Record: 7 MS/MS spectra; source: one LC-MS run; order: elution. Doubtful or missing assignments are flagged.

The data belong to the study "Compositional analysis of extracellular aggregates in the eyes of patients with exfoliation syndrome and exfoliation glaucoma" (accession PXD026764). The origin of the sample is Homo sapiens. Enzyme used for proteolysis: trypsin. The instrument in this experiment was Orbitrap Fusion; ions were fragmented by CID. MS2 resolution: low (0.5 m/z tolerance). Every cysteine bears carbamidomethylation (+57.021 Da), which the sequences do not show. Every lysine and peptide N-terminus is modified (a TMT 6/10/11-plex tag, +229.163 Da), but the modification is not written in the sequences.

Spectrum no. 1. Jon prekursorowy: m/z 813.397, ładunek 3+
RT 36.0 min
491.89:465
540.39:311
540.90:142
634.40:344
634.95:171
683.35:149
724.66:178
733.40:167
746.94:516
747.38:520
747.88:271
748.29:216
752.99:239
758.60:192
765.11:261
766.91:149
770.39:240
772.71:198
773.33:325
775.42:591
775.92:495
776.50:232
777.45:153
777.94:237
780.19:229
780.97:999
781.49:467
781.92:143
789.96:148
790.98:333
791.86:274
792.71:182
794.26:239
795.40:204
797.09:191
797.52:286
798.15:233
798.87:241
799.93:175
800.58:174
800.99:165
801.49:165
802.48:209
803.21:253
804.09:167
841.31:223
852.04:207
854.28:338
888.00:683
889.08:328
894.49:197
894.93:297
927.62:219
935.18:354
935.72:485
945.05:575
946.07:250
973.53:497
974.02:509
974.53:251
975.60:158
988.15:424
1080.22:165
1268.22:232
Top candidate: RGPP[Oxidation]GAP[Oxidation]GEMGPQGPP[Oxidation]GEP[Oxidation]GFR
Certainty: very weak
Could also be: RGPP[Oxidation]GAP[Oxidation]GEMGPQGP[Oxidation]PGEP[Oxidation]GFR, very weak
Too few site-determining ions to place the modification firmly.
Labelled peaks (top candidate): 780.97 is b6, 888.00 is y8, 775.42 is b14^2, 945.05 is y9, 747.38 is b13^2, 974.02 is b18^2, 491.89 is y4, 634.40 is b11^2, 790.98 is y7, 889.08 is y8 iso1, 540.39 is b9^2, 946.07 is y9 iso1, 1268.22 is b11, 772.71 is y15^2, 1080.22 is b9, 683.35 is b12^2

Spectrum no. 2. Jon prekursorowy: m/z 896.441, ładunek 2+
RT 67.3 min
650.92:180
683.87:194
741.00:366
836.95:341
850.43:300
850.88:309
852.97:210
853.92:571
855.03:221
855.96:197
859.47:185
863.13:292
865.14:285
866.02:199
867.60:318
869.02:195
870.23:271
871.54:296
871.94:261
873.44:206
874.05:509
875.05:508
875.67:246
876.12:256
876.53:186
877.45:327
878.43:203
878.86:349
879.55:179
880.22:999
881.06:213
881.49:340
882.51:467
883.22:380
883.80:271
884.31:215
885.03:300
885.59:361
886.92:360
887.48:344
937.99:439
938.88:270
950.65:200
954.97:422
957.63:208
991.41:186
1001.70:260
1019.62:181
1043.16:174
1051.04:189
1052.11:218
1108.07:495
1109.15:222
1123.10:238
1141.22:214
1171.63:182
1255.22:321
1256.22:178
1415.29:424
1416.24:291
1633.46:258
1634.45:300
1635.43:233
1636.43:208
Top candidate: FCFGITSVCQSTR
Certainty: weak
Labelled peaks: 1108.07 is y10, 937.99 is y8, 1415.29 is y12, 741.00 is b4, 887.48 is parent-H2O^2, 836.95 is y7, 1255.22 is y11, 1416.24 is y12 iso1, 938.88 is y8 iso1, 1123.10 is b8-H2O, 1109.15 is y10 iso1, 1141.22 is b8, 683.87 is b3, 1051.04 is y9, 650.92 is y5, 1256.22 is y11 iso1

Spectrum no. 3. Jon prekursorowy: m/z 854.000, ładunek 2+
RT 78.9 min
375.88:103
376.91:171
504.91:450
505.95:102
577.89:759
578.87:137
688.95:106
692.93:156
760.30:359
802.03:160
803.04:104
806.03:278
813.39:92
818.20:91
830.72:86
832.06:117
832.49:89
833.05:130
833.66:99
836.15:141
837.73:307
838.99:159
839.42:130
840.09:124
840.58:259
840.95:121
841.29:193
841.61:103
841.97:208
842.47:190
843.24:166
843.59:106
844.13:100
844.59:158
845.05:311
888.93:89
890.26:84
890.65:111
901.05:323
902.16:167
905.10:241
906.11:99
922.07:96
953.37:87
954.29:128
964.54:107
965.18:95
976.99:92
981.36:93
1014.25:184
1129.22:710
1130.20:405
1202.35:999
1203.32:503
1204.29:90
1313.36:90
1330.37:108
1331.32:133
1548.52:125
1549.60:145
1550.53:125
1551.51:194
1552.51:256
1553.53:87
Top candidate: FQPSLVLDMAK
Certainty: very strong
Share of listed intensity explained: 54%
Labelled peaks: 1202.35 is y9, 577.89 is y3, 1129.22 is b8, 1203.32 is y9 iso1, 504.91 is b2, 1130.20 is b8 iso1, 901.05 is b6, 806.03 is y5, 905.10 is y6, 1014.25 is b7, 376.91 is b1, 902.16 is b6 iso1, 802.03 is b5, 844.59 is parent-H2O^2, 692.93 is y4, 578.87 is y3 iso1, 1331.32 is b10, 1330.37 is y10, 688.95 is b4, 803.04 is b5 iso1, 375.88 is y1, 505.95 is b2 iso1, 906.11 is y6 iso1, 1313.36 is b10-H2O or y10-NH3

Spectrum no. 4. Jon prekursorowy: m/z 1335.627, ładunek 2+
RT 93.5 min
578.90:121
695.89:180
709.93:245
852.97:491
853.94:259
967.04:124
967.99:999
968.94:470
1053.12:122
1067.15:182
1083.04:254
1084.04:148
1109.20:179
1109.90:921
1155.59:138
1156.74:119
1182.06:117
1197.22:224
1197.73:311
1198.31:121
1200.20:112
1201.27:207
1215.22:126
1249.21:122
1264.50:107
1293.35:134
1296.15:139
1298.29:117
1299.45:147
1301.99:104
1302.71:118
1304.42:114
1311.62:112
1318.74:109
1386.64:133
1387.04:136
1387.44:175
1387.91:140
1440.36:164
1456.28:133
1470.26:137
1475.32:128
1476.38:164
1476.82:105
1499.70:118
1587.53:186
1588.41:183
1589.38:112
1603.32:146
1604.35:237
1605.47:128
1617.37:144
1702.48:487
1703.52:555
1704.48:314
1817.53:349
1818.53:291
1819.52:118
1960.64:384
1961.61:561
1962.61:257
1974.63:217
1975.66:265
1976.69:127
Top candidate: FTTMPFLFCNVN[Deamidated]DVCNFASR
Certainty: weak
Labelled peaks: 967.99 is y8, 1961.61 is y16 iso1, 1703.52 is b12 iso1, 852.97 is y7, 1702.48 is b12, 968.94 is y8 iso1, 1960.64 is y16, 1817.53 is b13, 1818.53 is b13 iso1, 853.94 is y7 iso1, 1083.04 is y9, 709.93 is b4, 1587.53 is b11, 1588.41 is b11 iso1, 1067.15 is b7, 1084.04 is y9 iso1, 1603.32 is y13, 1296.15 is y11, 1470.26 is b10-H2O, 1456.28 is y12, 578.90 is b3, 1182.06 is y10

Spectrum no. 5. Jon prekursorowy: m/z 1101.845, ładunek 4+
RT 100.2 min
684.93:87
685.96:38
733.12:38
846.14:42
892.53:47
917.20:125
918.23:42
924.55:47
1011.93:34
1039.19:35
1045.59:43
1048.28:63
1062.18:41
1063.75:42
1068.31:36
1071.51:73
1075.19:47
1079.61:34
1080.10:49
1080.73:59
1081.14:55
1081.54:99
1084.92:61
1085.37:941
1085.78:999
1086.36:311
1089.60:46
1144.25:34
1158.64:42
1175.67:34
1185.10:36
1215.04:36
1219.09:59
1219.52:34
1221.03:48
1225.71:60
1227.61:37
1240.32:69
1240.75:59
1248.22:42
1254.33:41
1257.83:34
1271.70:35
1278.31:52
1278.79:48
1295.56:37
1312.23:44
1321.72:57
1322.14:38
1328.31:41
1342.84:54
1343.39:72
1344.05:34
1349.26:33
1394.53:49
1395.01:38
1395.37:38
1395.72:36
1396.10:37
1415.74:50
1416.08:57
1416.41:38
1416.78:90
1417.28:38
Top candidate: QVLDNLTM[Oxidation]EKSDLEMQYETLQEELMALKK picked at isotope +1
Certainty: weak
Could also be: QVLDNLTMEKSDLEM[Oxidation]QYETLQEELMALKK picked at isotope +1, very weak; QVLDNLTM[Oxidation]EKSDLEMQYETLQ[Deamidated]EELMALKK, very weak; QVLDN[Deamidated]LTM[Oxidation]EKSDLEMQYETLQEELMALKK, very weak
Labelled peaks (top candidate): 917.20 is y4, 1081.54 is y21^3, 684.93 is b4, 1048.28 is y5, 918.23 is y4 iso1, 685.96 is b4 iso1, 733.12 is y2

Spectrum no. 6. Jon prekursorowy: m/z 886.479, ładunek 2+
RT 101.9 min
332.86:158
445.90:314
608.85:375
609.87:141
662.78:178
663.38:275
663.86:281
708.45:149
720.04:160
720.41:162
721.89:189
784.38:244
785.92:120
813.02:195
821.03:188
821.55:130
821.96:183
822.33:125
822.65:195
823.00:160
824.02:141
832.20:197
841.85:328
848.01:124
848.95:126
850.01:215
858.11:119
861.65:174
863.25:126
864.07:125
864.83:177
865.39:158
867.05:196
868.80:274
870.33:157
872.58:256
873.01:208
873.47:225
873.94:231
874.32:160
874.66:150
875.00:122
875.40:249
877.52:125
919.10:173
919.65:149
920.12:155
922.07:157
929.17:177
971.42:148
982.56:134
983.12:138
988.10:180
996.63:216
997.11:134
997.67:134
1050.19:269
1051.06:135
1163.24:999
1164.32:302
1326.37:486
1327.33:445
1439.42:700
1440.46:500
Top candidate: unidentified

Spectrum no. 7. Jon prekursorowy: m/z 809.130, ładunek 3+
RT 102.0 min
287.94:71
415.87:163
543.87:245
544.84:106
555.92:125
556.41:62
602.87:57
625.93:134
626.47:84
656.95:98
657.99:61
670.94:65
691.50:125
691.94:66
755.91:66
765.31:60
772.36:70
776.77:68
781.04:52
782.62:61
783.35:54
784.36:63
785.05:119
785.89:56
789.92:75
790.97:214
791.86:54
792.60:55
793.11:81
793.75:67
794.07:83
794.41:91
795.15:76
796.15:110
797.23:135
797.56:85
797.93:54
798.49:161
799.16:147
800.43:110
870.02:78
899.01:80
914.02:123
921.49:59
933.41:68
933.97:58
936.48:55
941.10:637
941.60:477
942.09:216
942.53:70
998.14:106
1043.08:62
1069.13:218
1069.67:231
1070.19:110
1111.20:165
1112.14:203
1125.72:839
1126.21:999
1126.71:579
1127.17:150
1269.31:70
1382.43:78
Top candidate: LSQIQAQISALEEQLQQIR
Certainty: strong
Share of listed intensity explained: 41%
Labelled peaks: 1126.21 is b18^2, 941.10 is b15^2, 543.87 is y4, 1069.67 is b17^2, 1111.20 is b8, 415.87 is y3, 799.16 is b5, 625.93 is b10-H2O^2, 691.50 is b11^2, 914.02 is y7, 785.05 is y6, 544.84 is y4 iso1, 998.14 is b7 or y17^2, 656.95 is y5, 1382.43 is b11, 287.94 is y2, 1269.31 is b10, 670.94 is b4, 1043.08 is y8, 785.89 is y6 iso1, 781.04 is b5-H2O